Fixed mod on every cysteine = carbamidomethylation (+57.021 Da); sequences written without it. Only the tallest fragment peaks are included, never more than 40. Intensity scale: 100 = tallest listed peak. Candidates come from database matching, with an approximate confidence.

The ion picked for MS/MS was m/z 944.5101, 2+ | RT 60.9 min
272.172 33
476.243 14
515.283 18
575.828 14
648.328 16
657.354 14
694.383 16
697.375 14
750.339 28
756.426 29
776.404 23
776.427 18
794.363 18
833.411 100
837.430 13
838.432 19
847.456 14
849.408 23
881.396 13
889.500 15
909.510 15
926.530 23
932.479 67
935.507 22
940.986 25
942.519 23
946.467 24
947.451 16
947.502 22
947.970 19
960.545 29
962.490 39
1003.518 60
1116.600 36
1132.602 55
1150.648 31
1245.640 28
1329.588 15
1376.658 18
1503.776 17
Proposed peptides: {"LVATGTNVGIIVSEFDPR": 0.90}
Modifications: none
Formula: C84H138N22O27
Calculated mass: 1887.0102 Da
Error: -2.4 ppm
Share of listed intensity explained: 31%
Precursor neutral mass: 1887.006 Da
Cleavage: one end was not made by the enzyme
Residues the ladder does not order: L1-V2, A3-T4, G5-N7, G9-I10, S13-D16, P17-R18
Annotation:
272.172  y2
657.354  b7
750.339  y6
756.426  b8
838.432  y16++
849.408  y7
909.510  b10-NH3
926.530  b10
935.507  p-H2O++
962.490  y8
1132.602  y10
1503.776  y14

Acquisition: The sample was prepared from Arabidopsis thaliana. Conditions of this sample: extract: IgG bead affinity purification, in-gel tryptic digest. The enzyme used for digestion was trypsin. Acquisition instrument: maXis.